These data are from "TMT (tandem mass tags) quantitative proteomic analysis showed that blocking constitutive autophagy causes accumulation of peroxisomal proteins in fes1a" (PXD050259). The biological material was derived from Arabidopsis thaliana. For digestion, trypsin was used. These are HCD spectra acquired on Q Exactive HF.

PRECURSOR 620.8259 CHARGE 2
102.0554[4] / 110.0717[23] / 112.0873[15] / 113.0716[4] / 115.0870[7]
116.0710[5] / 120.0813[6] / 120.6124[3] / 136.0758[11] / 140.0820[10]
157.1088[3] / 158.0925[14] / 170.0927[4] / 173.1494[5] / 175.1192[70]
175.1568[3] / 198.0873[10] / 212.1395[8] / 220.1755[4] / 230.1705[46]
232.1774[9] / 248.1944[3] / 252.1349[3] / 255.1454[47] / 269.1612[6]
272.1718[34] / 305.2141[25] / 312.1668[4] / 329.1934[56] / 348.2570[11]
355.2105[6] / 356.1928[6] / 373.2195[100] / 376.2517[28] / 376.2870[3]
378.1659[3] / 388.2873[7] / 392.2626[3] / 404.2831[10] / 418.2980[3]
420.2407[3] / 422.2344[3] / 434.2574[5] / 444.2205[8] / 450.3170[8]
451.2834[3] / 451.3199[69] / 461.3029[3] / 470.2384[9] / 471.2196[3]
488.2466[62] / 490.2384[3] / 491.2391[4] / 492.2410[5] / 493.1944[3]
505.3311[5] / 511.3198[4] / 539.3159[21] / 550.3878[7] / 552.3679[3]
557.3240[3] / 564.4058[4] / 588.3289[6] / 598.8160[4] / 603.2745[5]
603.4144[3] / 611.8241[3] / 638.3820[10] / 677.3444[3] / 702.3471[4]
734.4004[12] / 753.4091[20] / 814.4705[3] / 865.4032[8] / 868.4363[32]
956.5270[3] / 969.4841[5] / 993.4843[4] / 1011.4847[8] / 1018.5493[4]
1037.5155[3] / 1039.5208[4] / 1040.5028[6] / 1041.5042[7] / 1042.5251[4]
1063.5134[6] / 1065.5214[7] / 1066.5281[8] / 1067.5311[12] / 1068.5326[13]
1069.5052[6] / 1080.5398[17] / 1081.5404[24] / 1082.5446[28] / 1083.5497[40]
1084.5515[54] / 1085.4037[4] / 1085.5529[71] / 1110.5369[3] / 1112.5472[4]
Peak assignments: y1+ +R (175.1192); y2+ +P (272.1718); y3+ +T (373.2195); y4+ +D (488.2466); y5+ +D (603.2745); y6+ +V (702.3471); y7+ +Y (865.4032); b1+ +[+304.2071]-A (376.2517); b2+ +Y (539.3159); b3+ +V (638.3820); b4+ +D (753.4091); b5+ +D (868.4363); b6+ +T (969.4841); b7+ +P (1066.5281); y1-H2O+ (157.1088); y1-NH3+ (158.0925); y2-NH3+ (255.1454); y3-H2O+ (355.2105); y3-NH3+ (356.1928); y4-H2O+ (470.2384); y4-NH3+ (471.2196); a1+ (348.2570); a2+ (511.3198); p-H2O++ (611.8241); YVD internal (378.1659); YVDD internal (493.1944); imm R-NH3 (112.0873); imm Y (136.0758); intact tag (305.2141)
Leading candidate: [+304.2071]-AYVDDTPR
Confidence: 99%
Molecular formula: C48[13C]7H86N12[15N]2O18 | Precursor mass error: -3.8 ppm | Intensity explained: 43% | Bonds covered: 7 of 7 | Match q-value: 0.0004 | Order taken from the database: none